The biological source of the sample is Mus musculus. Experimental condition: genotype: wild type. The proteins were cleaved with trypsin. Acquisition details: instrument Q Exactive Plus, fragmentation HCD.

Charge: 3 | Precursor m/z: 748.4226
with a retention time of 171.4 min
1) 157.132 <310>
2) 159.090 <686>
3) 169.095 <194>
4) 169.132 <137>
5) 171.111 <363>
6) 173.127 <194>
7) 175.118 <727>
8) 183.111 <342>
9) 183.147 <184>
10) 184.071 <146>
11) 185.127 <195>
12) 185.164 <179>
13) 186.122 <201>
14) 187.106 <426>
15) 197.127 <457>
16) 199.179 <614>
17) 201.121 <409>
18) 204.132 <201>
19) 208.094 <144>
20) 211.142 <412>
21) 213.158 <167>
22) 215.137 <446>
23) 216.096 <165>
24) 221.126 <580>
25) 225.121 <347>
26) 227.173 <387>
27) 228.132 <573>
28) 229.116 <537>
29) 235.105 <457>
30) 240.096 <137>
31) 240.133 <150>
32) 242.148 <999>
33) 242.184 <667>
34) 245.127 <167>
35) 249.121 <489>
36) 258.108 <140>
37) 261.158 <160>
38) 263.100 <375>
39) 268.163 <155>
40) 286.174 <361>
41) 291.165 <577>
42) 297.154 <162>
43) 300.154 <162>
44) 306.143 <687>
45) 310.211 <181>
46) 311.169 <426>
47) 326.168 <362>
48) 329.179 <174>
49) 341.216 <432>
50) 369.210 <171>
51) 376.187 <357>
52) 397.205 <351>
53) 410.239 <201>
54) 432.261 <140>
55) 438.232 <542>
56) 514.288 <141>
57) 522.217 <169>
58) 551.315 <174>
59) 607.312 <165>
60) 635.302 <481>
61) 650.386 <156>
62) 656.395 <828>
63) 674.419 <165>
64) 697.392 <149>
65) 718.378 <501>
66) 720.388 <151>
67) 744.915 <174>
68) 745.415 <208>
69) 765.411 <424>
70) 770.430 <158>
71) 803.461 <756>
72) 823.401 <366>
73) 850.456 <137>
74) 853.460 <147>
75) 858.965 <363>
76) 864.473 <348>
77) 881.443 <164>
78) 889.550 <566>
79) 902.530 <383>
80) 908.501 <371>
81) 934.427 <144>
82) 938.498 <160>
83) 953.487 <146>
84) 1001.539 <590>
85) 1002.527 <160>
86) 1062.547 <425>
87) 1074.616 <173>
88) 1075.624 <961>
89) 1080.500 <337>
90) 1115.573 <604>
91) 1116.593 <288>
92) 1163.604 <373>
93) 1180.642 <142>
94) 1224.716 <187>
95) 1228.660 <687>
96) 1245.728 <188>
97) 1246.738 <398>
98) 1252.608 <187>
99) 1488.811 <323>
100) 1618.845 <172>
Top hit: IQSVVVEFILNHVDVLFSGK (confident)
PTMs: none
Precursor mass error: +4.4 ppm
Explained intensity: 30%
Bonds covered: 15 of 19
From protein: Rho GTPase-activating protein 32 (Arhgap32, Q811P8)
Organism: Mus musculus
Precursor neutral mass: 2242.246 Da
Residues the ladder does not order: I1-Q2, V6-E7, F8-I9, G19-K20
Fragment matches:
- 204.13: y2
- 291.17: y3
- 438.23: y4
- 551.32: y5
- 650.39: y6
- 765.41: y7
- 864.47: y8
- 1001.54: y9
- 1115.57: y10
- 1228.66: y11
- 1488.81: y13
- 744.92: y13^2
- 858.97: y15^2
- 908.50: y16^2
- 242.15: b2
- 329.18: b3
- 186.12: y2-H2O
- 187.11: y2-NH3
- 850.46: y15-NH3^2
- 225.12: b2-NH3
- 311.17: b3-H2O
- 410.24: b4-H2O
- 268.16: SVV-H2O internal
- 286.17: SVV internal
- 341.22: ILN internal
- 376.19: VEF internal
- 745.42: y13^2 isotope